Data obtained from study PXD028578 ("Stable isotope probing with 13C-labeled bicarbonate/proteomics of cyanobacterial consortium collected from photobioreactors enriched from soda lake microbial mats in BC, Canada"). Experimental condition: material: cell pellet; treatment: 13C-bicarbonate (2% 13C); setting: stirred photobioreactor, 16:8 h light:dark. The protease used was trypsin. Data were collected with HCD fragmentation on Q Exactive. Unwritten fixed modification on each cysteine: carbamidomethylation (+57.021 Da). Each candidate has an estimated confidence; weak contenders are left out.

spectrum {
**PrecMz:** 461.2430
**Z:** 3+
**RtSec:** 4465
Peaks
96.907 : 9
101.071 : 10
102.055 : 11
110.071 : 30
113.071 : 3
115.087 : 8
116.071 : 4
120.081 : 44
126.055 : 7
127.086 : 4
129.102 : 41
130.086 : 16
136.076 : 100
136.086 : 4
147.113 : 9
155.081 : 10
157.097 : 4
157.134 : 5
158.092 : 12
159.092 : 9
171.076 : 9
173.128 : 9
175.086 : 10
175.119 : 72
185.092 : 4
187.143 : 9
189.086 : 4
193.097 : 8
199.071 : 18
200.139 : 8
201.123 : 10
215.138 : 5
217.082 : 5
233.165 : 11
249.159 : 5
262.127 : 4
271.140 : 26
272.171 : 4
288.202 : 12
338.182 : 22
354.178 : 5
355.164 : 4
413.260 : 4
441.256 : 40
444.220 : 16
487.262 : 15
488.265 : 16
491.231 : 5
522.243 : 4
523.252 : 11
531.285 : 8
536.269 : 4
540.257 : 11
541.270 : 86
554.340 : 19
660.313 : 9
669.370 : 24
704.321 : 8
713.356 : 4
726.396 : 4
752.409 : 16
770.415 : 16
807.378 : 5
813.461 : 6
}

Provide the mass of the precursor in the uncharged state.
The expression (m/z − 1.00728) × 3 evaluates to 1380.707 Da.

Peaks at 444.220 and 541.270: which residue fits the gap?
A difference of 97.050 is observed; it matches proline (P), residue mass 97.053.

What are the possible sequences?
1. RGNLLDTAPGPDR - 99%

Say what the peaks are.
175.119 → y1
444.220 → y4
541.270 → y5
271.140 → y5++
713.356 → y7
441.256 → b4
554.340 → b5
669.370 → b6
770.415 → b7
158.092 → y1-NH3
752.409 → b7-H2O
413.260 → a4

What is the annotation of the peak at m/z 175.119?
The peak at m/z 175.119 is y1: the last residue (R), charge 1+.

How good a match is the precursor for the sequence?
The deviation from the calculated m/z of 461.2443 is -2.7 ppm.